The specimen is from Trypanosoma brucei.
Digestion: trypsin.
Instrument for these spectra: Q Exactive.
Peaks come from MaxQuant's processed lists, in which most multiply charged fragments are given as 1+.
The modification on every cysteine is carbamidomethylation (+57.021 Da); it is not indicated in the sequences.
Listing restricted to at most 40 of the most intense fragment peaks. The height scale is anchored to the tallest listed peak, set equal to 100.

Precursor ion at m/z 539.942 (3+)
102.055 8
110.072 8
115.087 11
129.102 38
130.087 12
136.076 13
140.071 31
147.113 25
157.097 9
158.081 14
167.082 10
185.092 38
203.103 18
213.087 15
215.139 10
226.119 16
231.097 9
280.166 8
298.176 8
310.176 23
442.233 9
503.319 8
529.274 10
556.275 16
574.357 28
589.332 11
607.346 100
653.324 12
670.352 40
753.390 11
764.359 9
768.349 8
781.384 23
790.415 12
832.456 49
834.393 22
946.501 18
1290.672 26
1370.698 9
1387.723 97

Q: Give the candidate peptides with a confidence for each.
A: ETPSEKNPQPTVYK
Confidence: confident

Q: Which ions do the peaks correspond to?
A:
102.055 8 a1
110.072 8 none
115.087 11 none
129.102 38 y1-H2O
130.087 12 y1-NH3
136.076 13 immonium Y
140.071 31 none
147.113 25 y1
157.097 9 PS-CO internal
158.081 14 none
167.082 10 PS-H2O internal
185.092 38 PS internal
203.103 18 a2
213.087 15 b2-H2O
215.139 10 none
226.119 16 PQ internal
231.097 9 b2
280.166 8 PTV-H2O internal
298.176 8 PTV internal
310.176 23 y2
442.233 9 PSEK internal
503.319 8 none
529.274 10 none
556.275 16 PSEKN internal
574.357 28 none
589.332 11 y5-H2O
607.346 100 y5
653.324 12 PSEKNP internal
670.352 40 none
753.390 11 none
764.359 9 none
768.349 8 b7-H2O
781.384 23 none
790.415 12 none
832.456 49 y7
834.393 22 none
946.501 18 y8
1290.672 26 y11
1370.698 9 y12-NH3
1387.723 97 y12

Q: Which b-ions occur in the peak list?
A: b2.

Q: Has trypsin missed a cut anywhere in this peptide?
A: Yes, 1: after K6.

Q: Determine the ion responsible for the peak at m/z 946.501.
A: At m/z 946.501 the ion is y8, which denotes the last 8 residues (NPQPTVYK), charge 1+.

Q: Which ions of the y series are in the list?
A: y1, y2, y5, y7, y8, y11 and y12.